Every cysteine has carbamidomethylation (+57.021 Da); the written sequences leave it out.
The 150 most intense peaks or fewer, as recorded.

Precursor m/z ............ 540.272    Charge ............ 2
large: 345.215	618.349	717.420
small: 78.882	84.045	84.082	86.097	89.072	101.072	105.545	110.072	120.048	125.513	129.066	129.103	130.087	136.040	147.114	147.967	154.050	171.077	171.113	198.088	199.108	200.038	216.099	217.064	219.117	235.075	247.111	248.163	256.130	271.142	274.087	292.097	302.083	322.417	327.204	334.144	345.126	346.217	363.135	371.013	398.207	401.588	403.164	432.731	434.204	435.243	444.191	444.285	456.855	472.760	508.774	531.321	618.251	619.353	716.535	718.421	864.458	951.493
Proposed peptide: AGSM(ox)VSSVPTK
Posterior probability: 0.99
Next best: none in contention
Modifications: oxidation on M4; Calculated monoisotopic mass: 1078.5329 Da; Matched intensity: 86%; Backbone bonds with an ion: 9 of 10; Neutral mass: 1078.529 Da
Marked peaks:
84.08  Imm-K-NH3
101.07  a2
129.07  b2
129.10  y1-H2O
130.09  y1-NH3
147.11  y1
171.11  int(PT-CO)
198.09  b3-H2O
199.11  int(PT)
216.10  b3
217.06  int(SM(ox)-H2O)
219.12  int(M(ox)V-CO)
235.08  int(SM(ox))
247.11  int(M(ox)V)
248.16  y2
274.09  int(GSM(ox)-H2O)
292.10  int(GSM(ox))
327.20  y3-H2O
334.14  int(SM(ox)V)
345.13  b4-H2O
345.22  y3
346.22  y3+i
363.14  b4
398.21  b5-CH4SO
432.73  y8^2
444.19  b5-H2O
444.29  y4
531.32  y5
618.25  b7-H2O
618.35  y6
619.35  y6+i
717.42  y7
718.42  y7+i
864.46  y8
951.49  y9

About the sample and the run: Taxonomy: Homo sapiens. Instrument of acquisition: Q Exactive.